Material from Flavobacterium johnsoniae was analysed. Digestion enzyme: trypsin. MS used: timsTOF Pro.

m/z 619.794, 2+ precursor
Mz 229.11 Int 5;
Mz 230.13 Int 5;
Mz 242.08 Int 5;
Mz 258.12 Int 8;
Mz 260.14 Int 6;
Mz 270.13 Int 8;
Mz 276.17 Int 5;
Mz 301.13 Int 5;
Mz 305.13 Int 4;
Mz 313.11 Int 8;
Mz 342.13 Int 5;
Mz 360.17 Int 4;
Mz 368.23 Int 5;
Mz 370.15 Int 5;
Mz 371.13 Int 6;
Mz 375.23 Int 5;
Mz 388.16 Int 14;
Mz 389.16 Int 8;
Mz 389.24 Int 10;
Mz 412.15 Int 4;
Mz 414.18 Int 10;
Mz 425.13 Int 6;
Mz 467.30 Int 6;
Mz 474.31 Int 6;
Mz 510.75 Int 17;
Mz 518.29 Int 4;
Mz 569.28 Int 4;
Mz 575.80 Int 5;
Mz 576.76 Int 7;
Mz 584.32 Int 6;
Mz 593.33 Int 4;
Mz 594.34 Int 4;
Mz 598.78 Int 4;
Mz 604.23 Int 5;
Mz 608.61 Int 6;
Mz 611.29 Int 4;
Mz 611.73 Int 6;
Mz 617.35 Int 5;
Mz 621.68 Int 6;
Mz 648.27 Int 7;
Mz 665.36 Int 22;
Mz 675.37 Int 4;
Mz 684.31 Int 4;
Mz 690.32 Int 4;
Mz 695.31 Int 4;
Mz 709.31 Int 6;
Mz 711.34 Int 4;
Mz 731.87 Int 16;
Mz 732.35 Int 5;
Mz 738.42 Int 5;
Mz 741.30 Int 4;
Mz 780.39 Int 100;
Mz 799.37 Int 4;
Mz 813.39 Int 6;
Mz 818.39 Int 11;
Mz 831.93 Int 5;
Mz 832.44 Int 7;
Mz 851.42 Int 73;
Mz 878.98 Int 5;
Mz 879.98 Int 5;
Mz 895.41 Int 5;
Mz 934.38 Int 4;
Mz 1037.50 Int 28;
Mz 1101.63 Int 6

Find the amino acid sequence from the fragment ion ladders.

From precursor m/z 619.794 and charge 2+, the neutral mass comes to 1237.573 Da.

Take water plus a proton (19.018) as the start and read the y series from the C-terminus:
y2 276.17: +257.15 = a gap that could be E + K, or R + T
y3 389.24: +113.07 = L/I
y4 518.29: +129.05 = E
y5 665.36: +147.07 = F
y6 780.39: +115.03 = D
y7 851.42: +71.03 = A
y8 1037.50: +186.08 = W
From: last y ion; to: whole peptide (MH+); difference: 201.08 = a gap that could be N + S

The steps fix <201.08>WADFEL<257.15>, where a mass stands for residues that they leave open. L is written for L/I.

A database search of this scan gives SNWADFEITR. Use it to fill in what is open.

SN weighs 201.075, for the gap of 201.08.
TR weighs 257.149, for the gap of 257.15.
Calculated mass 1237.573 Da; observed 1237.573 Da.

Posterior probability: 0.99
Ions assigned: [(276.17, "y2 +TR"), (389.24, "y3 +I"), (518.29, "y4 +E"), (665.36, "y5 +F"), (780.39, "y6 +D"), (851.42, "y7 +A"), (1037.50, "y8 +W"), (388.16, "b3 +SNW"), (510.75, "y8-NH3^2"), (370.15, "b3-H2O"), (371.13, "b3-NH3"), (360.17, "a3"), (611.29, "precursor-NH3^2")]